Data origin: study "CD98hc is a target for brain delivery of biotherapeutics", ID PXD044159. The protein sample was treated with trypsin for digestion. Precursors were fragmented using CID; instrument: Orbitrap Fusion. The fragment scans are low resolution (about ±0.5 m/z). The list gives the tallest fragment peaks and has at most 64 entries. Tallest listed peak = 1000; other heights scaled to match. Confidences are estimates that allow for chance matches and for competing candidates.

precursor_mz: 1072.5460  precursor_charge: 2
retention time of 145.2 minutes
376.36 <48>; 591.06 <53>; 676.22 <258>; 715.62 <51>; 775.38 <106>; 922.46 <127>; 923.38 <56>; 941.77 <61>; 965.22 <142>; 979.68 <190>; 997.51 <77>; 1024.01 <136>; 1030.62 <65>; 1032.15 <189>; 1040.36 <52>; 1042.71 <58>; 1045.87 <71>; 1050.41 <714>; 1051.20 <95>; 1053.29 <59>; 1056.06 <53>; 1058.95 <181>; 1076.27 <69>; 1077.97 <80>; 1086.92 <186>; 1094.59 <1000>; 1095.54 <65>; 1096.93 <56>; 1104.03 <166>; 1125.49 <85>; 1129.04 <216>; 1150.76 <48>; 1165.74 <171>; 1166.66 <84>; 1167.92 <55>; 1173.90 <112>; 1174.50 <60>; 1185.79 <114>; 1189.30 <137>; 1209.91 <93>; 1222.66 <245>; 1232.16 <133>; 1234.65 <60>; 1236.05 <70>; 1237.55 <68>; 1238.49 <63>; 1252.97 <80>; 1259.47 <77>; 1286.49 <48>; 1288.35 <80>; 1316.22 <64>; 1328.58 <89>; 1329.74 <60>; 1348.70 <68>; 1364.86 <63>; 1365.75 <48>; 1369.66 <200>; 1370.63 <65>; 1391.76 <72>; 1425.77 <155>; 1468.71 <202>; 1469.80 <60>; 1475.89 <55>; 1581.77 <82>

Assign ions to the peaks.
y1 at 376.36 | y6 at 997.51 | y7 at 1094.59 | y8 at 1165.74 | y9 at 1222.66 | y10 at 1369.66 | y12 at 1581.77 | y14++ at 941.77 | b6 at 775.38 | b7 at 922.46 | b9 at 1050.41 | b5 or y3 at 676.22 | b8 or y6-H2O at 979.68 | b13 or y11 at 1468.71 | b7 M+1 at 923.38 | y7 M+1 at 1095.54 | y8 M+1 at 1166.66 | y10 M+1 at 1370.63

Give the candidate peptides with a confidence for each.
DFHYIVFGAPGTYNWK[TMT6plex]
How sure: almost certain
Alternatives: -

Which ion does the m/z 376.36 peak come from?
Peak at m/z 376.36, assigned y1: the last residue (K), charge 1+.

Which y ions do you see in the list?
y1, y6, y7, y8, y9, y10, y12 and y14.